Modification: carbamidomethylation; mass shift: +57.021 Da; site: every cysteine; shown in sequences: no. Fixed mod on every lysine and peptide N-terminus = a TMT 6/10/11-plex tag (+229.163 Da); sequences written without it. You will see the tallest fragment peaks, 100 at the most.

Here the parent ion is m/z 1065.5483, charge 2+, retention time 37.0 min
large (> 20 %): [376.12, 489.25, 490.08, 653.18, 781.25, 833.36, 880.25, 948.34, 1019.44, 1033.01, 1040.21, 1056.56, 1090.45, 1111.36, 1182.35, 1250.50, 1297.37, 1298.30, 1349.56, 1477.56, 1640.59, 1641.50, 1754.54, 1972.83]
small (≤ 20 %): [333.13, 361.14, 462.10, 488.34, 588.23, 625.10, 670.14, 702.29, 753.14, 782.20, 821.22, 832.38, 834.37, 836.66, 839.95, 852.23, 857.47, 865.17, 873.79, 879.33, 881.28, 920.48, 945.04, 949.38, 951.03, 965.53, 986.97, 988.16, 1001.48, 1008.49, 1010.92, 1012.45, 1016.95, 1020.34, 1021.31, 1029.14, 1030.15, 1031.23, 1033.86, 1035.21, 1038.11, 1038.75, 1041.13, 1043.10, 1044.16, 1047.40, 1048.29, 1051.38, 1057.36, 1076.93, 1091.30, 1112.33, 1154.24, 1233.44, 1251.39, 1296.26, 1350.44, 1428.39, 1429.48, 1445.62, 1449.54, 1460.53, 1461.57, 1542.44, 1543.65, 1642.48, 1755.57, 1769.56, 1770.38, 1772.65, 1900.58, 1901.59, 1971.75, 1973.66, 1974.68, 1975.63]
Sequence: MEYQVCAADMNVLK 0.99
Calculated mass: 2129.0725 Da
Intensity explained: 72%
Species: Homo sapiens
Neutral mass: 2129.082 Da
Interpreted peaks: y1 at 376.12; y2 at 489.25; y3 at 588.23; y4 at 702.29; y5 at 833.36; y6 at 948.34; y7 at 1019.44; y8 at 1090.45; y9 at 1250.50; y10 at 1349.56; y11 at 1477.56; y12 at 1640.59; b1 at 361.14; b2 at 490.08; b3 at 653.18; b4 at 781.25; b5 at 880.25; b6 at 1040.21; b7 at 1111.36; b8 at 1182.35; b9 at 1297.37; b10 at 1428.39; b11 at 1542.44; b13 at 1754.54; y7-18 at 1001.48; y9-17 at 1233.44; y11-17 at 1460.53; a1 at 333.13; a2 at 462.10; a3 at 625.10; a4 at 753.14; a5 at 852.23; a6 at 1012.45; prec-18(2+) at 1056.56; b4 iso1 at 782.20; y5 iso1 at 834.37; b5 iso1 at 881.28; y6 iso1 at 949.38; y7 iso1 at 1020.34; b6 iso1 at 1041.13; y8 iso1 at 1091.30; b7 iso1 at 1112.33; y9 iso1 at 1251.39; b9 iso1 at 1298.30; y10 iso1 at 1350.44; b10 iso1 at 1429.48; y11-17 iso1 at 1461.57; b13 iso1 at 1755.57

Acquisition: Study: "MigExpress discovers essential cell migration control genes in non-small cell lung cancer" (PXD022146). Source species: Homo sapiens. Sample details: material: cultured cells (cell lysate); medium: RPMI with 10% FBS. Digestion protease: trypsin. Mass spectrometer: Orbitrap Fusion Lumos. Fragmentation method: CID. Fragment masses are of low resolution, good to about 0.5 m/z.